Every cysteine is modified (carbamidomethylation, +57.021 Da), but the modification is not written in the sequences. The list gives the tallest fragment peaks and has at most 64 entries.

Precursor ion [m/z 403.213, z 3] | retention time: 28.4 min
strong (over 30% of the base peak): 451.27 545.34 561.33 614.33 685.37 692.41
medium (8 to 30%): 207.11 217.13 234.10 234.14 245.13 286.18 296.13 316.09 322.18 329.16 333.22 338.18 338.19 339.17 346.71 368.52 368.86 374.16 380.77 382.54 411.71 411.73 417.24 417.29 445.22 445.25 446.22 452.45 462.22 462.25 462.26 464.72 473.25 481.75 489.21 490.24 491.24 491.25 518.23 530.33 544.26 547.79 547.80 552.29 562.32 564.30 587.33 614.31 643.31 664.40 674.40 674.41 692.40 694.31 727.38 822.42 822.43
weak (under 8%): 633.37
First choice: NLGTHAYLYR
Chance of being right: 99%
Molecular formula: C55H82N16O15 | Calculated mass: 1206.6146 Da | Bonds covered: 6 of 9 | Source protein: Uncharacterized protein (NEF87_002897, A0ABY6HW77) | Protein positions: 429-438 | Protein's organism: Candidatus Lokiarchaeum
Annotation: 338.19 = y2, 411.71 = y6++, 451.27 = y3, 462.25 = y7++, 481.75 = y8-H2O++, 614.33 = y4, 685.37 = y5, 822.42 = y6

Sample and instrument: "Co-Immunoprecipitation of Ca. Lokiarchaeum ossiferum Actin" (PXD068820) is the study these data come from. The specimen is from Candidatus Lokiarchaeum ossiferum. Enzyme: trypsin. The data come from timsTOF HT.